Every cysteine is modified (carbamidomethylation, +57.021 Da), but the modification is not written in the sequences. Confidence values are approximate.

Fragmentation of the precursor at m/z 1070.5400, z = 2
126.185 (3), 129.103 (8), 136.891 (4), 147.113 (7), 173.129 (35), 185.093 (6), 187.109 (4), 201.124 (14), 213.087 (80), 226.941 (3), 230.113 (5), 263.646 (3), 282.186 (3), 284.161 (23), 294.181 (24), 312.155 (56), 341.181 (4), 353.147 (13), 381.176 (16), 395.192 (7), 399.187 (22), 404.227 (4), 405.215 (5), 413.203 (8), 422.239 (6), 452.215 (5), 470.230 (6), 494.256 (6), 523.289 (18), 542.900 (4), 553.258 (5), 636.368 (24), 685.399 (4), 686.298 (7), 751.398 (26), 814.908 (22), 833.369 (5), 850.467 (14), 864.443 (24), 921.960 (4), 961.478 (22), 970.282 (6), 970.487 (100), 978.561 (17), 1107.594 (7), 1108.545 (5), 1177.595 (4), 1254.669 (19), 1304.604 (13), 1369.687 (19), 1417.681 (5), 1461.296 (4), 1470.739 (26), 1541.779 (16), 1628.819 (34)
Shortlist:
1) SLPDVSATDFEKVDLTQFK: confident, 99%
Formula: C96H150N22O33 | Calculated monoisotopic mass: 2139.0736 Da | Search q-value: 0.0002 | Protein's organism: Homo sapiens | Observed mass: 2139.065 Da
Peak identities: 129.10 [y1-H2O]; 147.11 [y1]; 173.13 [a2]; 185.09 [internal PD-CO]; 187.11 [internal VS]; 201.12 [b2]; 213.09 [internal PD]; 230.11 [internal TQ]; 294.18 [y2]; 312.16 [internal PDV]; 395.19 [b4-H2O]; 399.19 [internal PDVS]; 404.23 [y3-H2O]; 405.22 [y3-NH3]; 413.20 [b4]; 422.24 [y3]; 494.26 [b5-H2O]; 523.29 [y4]; 636.37 [y5]; 751.40 [y6]; 814.91 [y14++]; 850.47 [y7]; 864.44 [y15++]; 921.96 [y16++]; 961.48 [y17-H2O++]; 970.49 [y17++]; 978.56 [y8]; 1107.59 [y9]; 1254.67 [y10]; 1369.69 [y11]; 1470.74 [y12]; 1541.78 [y13]; 1628.82 [y14]

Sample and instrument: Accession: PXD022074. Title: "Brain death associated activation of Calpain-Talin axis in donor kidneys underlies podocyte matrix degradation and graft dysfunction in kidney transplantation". The sample under study is from Homo sapiens. Sample conditions: run type: fraction series; material: kidney cortex biopsy, pooled; fraction: gel slice 17. Enzymatic digestion was performed using trypsin. Note that the instrument was Q Exactive HF.